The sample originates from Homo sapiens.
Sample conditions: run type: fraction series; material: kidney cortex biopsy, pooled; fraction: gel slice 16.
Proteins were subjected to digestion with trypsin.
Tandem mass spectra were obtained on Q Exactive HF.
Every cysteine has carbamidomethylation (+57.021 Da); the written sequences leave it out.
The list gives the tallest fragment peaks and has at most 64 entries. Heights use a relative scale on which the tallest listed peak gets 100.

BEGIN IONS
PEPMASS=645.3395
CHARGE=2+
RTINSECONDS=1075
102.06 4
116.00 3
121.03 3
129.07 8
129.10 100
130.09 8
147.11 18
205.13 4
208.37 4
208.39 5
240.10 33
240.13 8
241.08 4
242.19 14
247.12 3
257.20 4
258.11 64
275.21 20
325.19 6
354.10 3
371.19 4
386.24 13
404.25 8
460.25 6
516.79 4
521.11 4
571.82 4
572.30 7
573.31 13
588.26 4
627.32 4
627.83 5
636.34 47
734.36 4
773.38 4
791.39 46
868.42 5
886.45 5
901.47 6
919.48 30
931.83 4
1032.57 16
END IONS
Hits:
1. EQIKGGTGDEKK - almost certain
PTMs: none | Error: +1.7 ppm | Explained intensity: 83% | Bond coverage: 7 of 11 | Source protein: Aminoacyl tRNA synthase complex-interacting multifunctional protein 1 (AIMP1, Q12904) | Residues: 111-122 | Protein's organism: Homo sapiens
What each peak is: 147.11: y1 +K, 275.21: y2 +K, 404.25: y3 +E, 734.36: y7, 791.39: y8 +G, 919.48: y9 +K, 1032.57: y10 +I, 516.79: y10++, 258.11: b2 +EQ, 371.19: b3 +I, 129.10: y1-H2O, 130.09: y1-NH3, 257.20: y2-H2O, 386.24: y3-H2O, 773.38: y8-H2O, 901.47: y9-H2O, 571.82: y11-H2O++, 572.30: y11-NH3++, 240.10: b2-H2O, 241.08: b2-NH3, 868.42: b9-H2O, 102.06: a1, 636.34: prec-H2O++, 242.19: int(IK)